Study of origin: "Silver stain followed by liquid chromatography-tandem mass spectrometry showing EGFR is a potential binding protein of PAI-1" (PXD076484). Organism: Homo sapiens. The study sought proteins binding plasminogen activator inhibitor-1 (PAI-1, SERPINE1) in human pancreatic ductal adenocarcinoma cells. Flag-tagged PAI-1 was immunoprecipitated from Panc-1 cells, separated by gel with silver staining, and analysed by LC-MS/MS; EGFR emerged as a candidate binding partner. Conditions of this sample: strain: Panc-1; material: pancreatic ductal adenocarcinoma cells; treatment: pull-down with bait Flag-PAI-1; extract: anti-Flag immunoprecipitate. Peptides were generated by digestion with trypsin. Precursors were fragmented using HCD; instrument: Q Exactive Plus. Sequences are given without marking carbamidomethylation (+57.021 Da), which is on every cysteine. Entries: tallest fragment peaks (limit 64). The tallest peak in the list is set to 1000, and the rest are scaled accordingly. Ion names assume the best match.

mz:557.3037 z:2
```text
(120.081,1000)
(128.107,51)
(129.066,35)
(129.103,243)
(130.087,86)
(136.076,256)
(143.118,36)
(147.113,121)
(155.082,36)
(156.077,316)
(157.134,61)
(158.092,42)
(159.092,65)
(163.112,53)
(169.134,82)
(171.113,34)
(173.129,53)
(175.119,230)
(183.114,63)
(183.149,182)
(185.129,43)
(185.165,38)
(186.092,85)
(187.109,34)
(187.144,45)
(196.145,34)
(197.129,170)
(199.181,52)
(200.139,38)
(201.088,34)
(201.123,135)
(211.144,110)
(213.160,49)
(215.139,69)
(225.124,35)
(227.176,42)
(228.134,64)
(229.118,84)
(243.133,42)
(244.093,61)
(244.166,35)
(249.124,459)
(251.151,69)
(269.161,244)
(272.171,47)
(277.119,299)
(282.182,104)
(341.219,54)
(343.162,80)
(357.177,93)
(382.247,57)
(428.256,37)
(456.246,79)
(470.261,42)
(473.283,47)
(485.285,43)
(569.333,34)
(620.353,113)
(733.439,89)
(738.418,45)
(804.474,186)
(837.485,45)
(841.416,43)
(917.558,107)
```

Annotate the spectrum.
* 156.077 = y(1) +H
* 269.161 = y(2) +L
* 382.247 = y(3) +I
* 738.418 = y(6) +ENL
* 837.485 = y(7) +V
* 277.119 = b(2) +FE
* 251.151 = y(2)-H2O
* 249.124 = a(2)
* 341.219 = NLI internal
* 343.162 = VEN internal
* 357.177 = ENL internal
* 456.246 = VENL internal
* 470.261 = ENLI internal
* 120.081 = imm F

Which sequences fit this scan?
FEVENLILH
Estimated confidence: 0.99
Other candidates: none

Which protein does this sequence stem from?
Urokinase-type plasminogen activator (PLAU, P00749), residues 254 to 262.